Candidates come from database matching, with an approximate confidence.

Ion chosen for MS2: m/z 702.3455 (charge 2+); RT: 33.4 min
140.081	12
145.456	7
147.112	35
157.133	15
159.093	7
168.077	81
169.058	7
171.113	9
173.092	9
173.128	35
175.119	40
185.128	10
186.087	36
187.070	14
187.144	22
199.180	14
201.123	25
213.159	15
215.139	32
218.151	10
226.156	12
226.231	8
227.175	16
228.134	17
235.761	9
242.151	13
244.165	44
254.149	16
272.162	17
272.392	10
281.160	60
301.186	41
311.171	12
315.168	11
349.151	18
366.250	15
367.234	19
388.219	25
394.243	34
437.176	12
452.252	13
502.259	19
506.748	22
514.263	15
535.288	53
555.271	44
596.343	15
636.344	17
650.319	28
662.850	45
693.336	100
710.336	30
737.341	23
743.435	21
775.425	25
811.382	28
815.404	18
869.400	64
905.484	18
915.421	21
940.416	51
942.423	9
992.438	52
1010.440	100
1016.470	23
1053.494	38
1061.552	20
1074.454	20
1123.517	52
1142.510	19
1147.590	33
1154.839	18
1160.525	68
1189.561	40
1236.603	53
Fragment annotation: -
Hits: no confident match

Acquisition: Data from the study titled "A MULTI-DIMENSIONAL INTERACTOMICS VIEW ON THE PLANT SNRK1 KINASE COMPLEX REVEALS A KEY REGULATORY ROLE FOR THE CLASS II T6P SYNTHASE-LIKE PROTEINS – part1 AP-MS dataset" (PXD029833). The sample under study is from Arabidopsis thaliana. The protease here was trypsin.